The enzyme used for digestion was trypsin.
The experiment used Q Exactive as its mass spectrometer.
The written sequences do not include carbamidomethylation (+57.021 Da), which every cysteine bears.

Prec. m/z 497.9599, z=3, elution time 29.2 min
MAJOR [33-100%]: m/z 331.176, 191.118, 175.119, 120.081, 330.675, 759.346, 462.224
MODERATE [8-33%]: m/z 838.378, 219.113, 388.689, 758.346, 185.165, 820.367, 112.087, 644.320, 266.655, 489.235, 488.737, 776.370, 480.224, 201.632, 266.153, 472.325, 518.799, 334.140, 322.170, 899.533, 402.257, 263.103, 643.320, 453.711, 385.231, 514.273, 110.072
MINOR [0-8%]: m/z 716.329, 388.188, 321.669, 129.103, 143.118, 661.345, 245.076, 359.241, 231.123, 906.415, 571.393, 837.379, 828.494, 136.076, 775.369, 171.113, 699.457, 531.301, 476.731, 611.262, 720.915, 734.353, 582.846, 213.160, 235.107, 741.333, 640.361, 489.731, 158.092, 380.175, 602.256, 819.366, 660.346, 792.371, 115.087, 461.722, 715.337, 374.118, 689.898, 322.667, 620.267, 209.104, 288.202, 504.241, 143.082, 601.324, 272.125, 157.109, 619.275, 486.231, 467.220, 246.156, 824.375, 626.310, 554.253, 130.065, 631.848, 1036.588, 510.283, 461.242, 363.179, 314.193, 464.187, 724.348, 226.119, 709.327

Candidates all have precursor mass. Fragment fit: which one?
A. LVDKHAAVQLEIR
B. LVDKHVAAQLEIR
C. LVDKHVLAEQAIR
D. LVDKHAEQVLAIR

D, i.e. LVDKHAEQVLAIR.

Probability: 99%
Marked peaks: y1 (175.119), a2 (185.165), Imm-R-17 (112.087), y4 (472.325), y9^2 (518.799), y8 (899.533), Imm-H (110.072), y3 (359.241), y5 (571.393), y7 (828.494), y6 (699.457), y10^2 (582.846), b2 (213.160), y11^2 (640.361), y1-17 (158.092), y12^2 (689.898), y2 (288.202), y1-18 (157.109), y11-17^2 (631.848), y9 (1036.588), y9-17^2 (510.283), b8^2 (461.242)